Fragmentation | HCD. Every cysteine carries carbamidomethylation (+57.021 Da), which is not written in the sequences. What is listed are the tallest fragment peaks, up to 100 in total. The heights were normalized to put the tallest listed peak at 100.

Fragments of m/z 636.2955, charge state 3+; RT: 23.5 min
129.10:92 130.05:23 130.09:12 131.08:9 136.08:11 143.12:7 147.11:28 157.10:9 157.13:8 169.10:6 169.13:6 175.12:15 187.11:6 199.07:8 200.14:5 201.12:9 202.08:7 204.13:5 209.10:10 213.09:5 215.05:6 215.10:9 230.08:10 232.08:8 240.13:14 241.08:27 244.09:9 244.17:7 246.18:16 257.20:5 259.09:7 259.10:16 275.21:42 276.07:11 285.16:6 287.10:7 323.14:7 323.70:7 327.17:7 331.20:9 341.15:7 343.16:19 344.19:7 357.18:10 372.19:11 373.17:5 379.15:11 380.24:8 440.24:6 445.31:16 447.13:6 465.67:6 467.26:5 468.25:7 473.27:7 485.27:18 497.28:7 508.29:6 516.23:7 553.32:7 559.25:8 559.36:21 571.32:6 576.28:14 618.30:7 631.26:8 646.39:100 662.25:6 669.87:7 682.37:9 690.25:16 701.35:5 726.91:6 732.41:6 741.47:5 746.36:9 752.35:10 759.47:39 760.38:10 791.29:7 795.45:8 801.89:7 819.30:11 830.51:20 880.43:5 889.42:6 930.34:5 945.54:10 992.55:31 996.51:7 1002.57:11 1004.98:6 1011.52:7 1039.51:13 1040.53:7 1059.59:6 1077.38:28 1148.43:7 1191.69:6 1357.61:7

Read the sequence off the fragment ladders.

Taking the precursor at m/z 636.2955 with its charge of 3+, we get a neutral mass of 1905.865 Da.

The y series is read from the C-terminus and starts from water plus a proton (19.018):
y1 147.11: +128.09 = K
y2 275.21: +128.10 = K
y4 445.31: +170.10 = tentatively A + V, or G + L/I, order unknown
y5 559.36: +114.05 = N
y6 646.39: +87.03 = S
y7 759.47: +113.08 = L/I
y8 830.51: +71.04 = A
y9 945.54: +115.03 = D
y10 1002.57: +57.03 = G
y11 1059.59: +57.02 = G
The last y ion falls 847.28 short of MH+, which corresponds to a gap, left open

With a proton (1.007) as the starting point, the b ladder from the N-terminus reads:
b1 130.05: +129.04 = tentatively E
b2 259.09: +129.04 = E
b4 516.23: +257.14 = tentatively E + K, or R + T, order unknown
b5 631.26: +115.03 = D
b6 791.29: +160.03 = C(+57.02)
b? 1077.38: +286.09 = a gap, left open
b? 1148.43: +71.05 = A

From b 791.29, y 1059.59 and the neutral mass: 57.00 = G

So far the sequence reads <gap 129.04>E<gap 257.14>DCGGGDALSN<gap 170.10>KK, with masses in place of the unread parts. I and L are not distinguished.

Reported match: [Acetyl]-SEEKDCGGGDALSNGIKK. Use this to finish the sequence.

Gap 129.04 -> [Acetyl]-S (129.043)
Gap 257.14 -> EK (257.138)
Gap 170.10 -> GI (170.106)
Calculated mass 1905.874 Da; observed 1905.865 Da.

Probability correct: 90%
Assignments:
- 129.10: y1-H2O
- 130.05: b1
- 130.09: y1-NH3
- 147.11: y1
- 230.08: internal GGD
- 241.08: b2-H2O
- 244.09: internal GDA
- 257.20: y2-H2O
- 259.09: b2
- 259.10: internal SNG
- 275.21: y2
- 285.16: internal NGI
- 287.10: internal GGGD
- 323.70: y6^2
- 357.18: internal GDAL
- 372.19: internal LSNG
- 373.17: internal EKD
- 380.24: y7^2
- 445.31: y4
- 473.27: y9^2
- 516.23: b4
- 559.36: y5
- 631.26: b5
- 646.39: y6
- 741.47: y7-H2O
- 759.47: y7
- 760.38: y15^2
- 791.29: b6
- 830.51: y8
- 880.43: y17-H2O^2
- 889.42: y17^2
- 945.54: y9
- 1002.57: y10
- 1059.59: y11
- 1077.38: b10
- 1148.43: b11